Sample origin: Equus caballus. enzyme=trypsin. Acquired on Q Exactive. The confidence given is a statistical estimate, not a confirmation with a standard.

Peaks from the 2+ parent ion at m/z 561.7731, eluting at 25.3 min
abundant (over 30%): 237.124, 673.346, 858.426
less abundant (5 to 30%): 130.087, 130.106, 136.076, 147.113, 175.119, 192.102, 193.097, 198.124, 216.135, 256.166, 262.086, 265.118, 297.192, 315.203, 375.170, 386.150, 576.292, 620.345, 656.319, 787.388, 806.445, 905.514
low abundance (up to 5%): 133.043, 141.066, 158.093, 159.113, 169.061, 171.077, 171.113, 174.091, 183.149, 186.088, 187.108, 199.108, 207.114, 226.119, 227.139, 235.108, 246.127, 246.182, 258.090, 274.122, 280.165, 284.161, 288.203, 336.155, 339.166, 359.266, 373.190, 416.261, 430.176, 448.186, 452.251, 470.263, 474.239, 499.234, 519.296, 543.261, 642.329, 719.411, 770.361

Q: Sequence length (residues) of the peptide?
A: 9 amino acid residues.

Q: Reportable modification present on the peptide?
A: Affirmative: carbamidomethylation on C6.

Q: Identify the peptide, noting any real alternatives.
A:
  TYANPC(cam)QLR (very strong, 99%)

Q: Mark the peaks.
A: y1 at 175.119; y2 at 288.203; y3 at 416.261; y4 at 576.292; y5 at 673.346; y6 at 787.388; y7 at 858.426; b2 at 265.118; b3 at 336.155; y1-NH3 at 158.093; y5-NH3 at 656.319; y6-NH3 at 770.361; a2 at 237.124; internal-AN at 186.088; internal-YA-CO at 207.114; internal-YA at 235.108; internal-PC(cam) at 258.090; internal-PC(cam)Q at 386.150; internal-PC(cam)QL at 499.234; C(cam) immonium at 133.043; Y immonium at 136.076
Probably mixed in: SKVSVTC(cam)LVK/2 at m/z 560.82, with y1 at 147.113; b2 at 216.135; y2 at 246.182; b3 at 315.203; y3 at 359.266; y4 at 519.296; y5 at 620.345; y6 at 719.411; y7 at 806.445; y8 at 905.514